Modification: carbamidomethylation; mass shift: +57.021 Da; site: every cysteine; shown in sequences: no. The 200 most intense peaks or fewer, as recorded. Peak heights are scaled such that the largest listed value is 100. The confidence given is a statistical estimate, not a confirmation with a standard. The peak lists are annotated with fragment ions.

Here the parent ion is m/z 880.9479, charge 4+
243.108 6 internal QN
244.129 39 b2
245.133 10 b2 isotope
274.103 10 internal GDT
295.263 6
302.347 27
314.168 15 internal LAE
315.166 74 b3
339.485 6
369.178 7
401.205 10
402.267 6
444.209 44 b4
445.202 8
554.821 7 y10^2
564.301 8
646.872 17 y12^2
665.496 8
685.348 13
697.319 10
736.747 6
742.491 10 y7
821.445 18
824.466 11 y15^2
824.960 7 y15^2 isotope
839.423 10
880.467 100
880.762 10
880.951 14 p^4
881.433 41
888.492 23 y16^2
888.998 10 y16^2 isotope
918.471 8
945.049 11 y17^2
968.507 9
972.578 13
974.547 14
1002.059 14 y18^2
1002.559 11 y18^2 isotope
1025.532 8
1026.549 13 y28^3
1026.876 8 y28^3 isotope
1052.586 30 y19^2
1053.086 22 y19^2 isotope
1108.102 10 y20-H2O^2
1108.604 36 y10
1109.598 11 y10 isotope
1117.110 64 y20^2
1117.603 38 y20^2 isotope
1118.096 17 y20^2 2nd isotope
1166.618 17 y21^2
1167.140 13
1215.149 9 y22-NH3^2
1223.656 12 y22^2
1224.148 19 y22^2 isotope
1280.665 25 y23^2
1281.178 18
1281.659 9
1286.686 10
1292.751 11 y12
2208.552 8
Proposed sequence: (+43.01)-SLAEMGDTLNNVETNLQNQIAIHNDAIAALRK 0.20; or (+43.01)-SLAEMGDTLNNVETNLQNQIAIHNDALAALRK 0.20
I/L variants: identical fragment masses.

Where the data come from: The sample is from Giardia duodenalis assemblage B. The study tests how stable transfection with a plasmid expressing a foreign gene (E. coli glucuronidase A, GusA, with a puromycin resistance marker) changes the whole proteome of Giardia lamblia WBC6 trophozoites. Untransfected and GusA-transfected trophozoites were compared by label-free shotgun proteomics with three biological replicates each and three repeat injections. Enzymatic digestion was performed using trypsin. Instrument: Q Exactive HF; fragmentation: HCD.